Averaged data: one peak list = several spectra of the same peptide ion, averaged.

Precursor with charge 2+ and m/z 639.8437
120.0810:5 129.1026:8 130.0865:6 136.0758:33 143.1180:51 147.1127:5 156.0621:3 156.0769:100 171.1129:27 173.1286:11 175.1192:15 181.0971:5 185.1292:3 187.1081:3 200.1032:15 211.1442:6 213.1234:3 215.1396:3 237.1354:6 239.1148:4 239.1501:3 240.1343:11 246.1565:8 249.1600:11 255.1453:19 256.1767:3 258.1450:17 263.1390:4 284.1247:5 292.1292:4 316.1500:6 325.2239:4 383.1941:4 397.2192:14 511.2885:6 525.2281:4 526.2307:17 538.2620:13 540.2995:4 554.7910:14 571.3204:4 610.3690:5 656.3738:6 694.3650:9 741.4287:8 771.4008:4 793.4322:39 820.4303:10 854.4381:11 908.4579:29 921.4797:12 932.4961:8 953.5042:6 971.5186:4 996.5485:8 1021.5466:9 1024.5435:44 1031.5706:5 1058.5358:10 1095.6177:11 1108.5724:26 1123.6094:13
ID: GLSLDVRPGEVH
Certainty: secure, 99%
Modified residues: none
Elemental formula: C55H91N17O18
Share of listed intensity explained: 64%
Backbone bonds with an ion: 8 of 11
Peaks accounted for:
- 143.12: a2
- 156.08: y1
- 171.11: b2
- 237.14: y2-H2O
- 240.13: b3-H2O
- 255.15: y2
- 256.18: int VR
- 258.15: b3
- 284.12: int PGE
- 316.15: int SLD
- 383.19: int PGEV
- 397.22: y7^2
- 538.26: y5
- 554.79: y10^2
- 694.37: y6
- 741.43: b7
- 793.43: y7
- 908.46: y8
- 996.55: a10
- 1021.55: y9
- 1024.54: b10
- 1095.62: a11
- 1108.57: y10
- 1123.61: b11

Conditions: Material from Escherichia coli was analysed. Fragmentation | HCD.